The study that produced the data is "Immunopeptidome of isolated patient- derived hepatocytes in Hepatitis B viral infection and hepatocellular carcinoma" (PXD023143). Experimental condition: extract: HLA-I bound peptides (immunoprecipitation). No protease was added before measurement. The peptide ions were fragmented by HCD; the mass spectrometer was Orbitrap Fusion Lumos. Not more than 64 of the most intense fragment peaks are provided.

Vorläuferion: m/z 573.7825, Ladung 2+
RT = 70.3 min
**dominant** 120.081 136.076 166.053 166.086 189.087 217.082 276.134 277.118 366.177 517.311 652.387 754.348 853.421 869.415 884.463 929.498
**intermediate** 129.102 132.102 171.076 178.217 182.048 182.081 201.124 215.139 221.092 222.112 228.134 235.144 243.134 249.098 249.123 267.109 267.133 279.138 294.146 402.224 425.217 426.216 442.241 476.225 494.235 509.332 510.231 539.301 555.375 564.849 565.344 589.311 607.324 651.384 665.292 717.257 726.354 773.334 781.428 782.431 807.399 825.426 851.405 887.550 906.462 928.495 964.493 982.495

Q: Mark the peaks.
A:
m/z 120.081: imm. F
m/z 166.086: y1
m/z 249.098: b2-H2O
m/z 267.109: b2
m/z 276.134: y2-H2O
m/z 277.118: y2-NH3
m/z 294.146: y2
m/z 366.177: b3
m/z 510.231: b5
m/z 726.354: a7
m/z 754.348: b7
m/z 825.426: a8
m/z 853.421: b8

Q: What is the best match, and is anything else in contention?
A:
* EHVSGPFVQF: 0.99

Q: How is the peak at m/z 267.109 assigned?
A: At m/z 267.109 the ion is b2, which denotes the first 2 residues (EH), charge 1+.

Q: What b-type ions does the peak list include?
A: b2, b3, b5, b7 and b8.